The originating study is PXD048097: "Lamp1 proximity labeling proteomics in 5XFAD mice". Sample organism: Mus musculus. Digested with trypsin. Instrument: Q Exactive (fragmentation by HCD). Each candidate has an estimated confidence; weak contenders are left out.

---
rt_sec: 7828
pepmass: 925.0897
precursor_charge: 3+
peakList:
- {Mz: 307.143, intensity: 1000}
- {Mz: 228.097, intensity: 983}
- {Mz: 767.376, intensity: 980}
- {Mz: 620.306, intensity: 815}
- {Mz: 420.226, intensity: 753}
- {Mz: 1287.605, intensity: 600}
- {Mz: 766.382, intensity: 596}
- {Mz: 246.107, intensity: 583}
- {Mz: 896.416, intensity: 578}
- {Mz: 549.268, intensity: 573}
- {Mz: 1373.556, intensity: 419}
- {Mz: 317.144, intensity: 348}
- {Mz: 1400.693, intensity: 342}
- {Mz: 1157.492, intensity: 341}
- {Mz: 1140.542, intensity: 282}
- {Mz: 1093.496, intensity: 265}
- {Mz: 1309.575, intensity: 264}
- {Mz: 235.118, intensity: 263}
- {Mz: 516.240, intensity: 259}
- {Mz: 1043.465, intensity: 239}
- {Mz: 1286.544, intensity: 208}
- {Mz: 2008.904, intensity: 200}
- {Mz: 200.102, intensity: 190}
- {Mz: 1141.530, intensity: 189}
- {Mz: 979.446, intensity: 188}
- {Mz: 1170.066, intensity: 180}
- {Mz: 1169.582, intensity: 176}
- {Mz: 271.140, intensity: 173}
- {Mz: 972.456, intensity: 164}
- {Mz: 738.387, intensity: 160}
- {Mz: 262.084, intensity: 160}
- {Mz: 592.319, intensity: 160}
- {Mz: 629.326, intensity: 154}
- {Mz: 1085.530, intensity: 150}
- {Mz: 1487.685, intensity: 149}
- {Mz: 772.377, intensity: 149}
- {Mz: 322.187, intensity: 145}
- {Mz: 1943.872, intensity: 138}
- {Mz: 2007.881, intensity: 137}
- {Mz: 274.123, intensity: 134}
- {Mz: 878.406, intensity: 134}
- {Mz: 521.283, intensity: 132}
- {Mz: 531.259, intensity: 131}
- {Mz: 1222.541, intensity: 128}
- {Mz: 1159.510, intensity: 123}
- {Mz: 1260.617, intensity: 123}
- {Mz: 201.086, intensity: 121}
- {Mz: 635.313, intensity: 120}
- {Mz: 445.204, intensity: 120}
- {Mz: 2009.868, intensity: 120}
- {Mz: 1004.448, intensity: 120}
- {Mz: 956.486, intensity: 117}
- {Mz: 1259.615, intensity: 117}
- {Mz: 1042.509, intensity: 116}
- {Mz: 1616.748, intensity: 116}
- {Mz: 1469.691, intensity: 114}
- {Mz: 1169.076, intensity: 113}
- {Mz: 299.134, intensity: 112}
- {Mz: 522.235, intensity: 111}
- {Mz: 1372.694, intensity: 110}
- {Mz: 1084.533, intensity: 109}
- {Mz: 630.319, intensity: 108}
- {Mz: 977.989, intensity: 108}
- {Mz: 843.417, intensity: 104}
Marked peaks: internal AQ 200.102, internal AE 201.086, b3-H2O 228.097, internal HP 235.118, b3 246.107, internal NM[Oxidation] 262.084, internal AAQ 271.140, internal LC[Carbamidomethyl] 274.123, b4-H2O 299.134, y2 307.143, b4 317.144, internal AIH 322.187, y3 420.226, b5 445.204, b6 516.240, y8(2+) 522.235, y4-H2O 531.259, y4 549.268, y5 620.306, b7 629.326, internal PGYGFL 635.313, a8 738.387, b8 766.382, y6 767.376, y7-H2O 878.406, y7 896.416, y17(2+) 1004.448, y8 1043.465, y9-CH4SO 1093.496, b12 1140.542, y9 1157.492, y10-CH4SO 1222.541, a13 1259.615, a13 iso1 1260.617, y10 1286.544, b13 1287.605, y11-CH4SO 1309.575, a14 1372.694, y11 1373.556, b14 1400.693, b16 1616.748, y17-CH4SO 1943.872, y17 2007.881
Interpretation: SSAAQAIHPGYGFLSENM[Oxidation]EFAELC[Carbamidomethyl]K - secure
Modified residues: oxidation on M18 and carbamidomethylation on C24
Monoisotopic mass: 2772.2524 Da
Explained intensity: 82%
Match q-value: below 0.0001
Protein's organism: Mus musculus
Order taken from the database: S1-A3, P9-G12, C24-K25